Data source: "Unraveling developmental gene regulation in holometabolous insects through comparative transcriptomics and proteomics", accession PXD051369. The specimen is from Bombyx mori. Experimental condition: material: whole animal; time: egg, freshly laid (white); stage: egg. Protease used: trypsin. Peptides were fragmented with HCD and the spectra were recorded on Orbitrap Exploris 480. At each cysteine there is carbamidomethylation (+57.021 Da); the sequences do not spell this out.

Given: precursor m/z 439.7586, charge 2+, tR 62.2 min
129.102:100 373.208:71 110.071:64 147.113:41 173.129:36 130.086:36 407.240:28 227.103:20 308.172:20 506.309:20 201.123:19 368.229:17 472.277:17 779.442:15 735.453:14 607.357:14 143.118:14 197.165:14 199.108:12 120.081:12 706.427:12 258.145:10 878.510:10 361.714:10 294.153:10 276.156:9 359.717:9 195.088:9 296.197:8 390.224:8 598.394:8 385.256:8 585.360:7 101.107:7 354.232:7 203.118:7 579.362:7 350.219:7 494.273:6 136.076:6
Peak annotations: 101.107: immonium K, 110.071: immonium H, 129.102: a2, 130.086: y1-NH3, 147.113: y1, 195.088: internal GH, 199.108: internal PE-CO, 227.103: internal PE, 258.145: y2-H2O, 276.156: y2, 294.153: b3, 308.172: internal GHL, 350.219: internal HLV, 361.714: y6^2+, 373.208: y3, 390.224: y7^2+, 407.240: b4, 472.277: y4, 506.309: b5, 585.360: y5, 779.442: y7, 878.510: parent
Peptide: VGHLVPEK
Confidence in the match: almost certain, 99%
Mods: none; Formula: C40H67N11O11; Precursor error: +0.6 ppm; Bond coverage: 7 of 7; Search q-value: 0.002; Order not shown by the fragments: none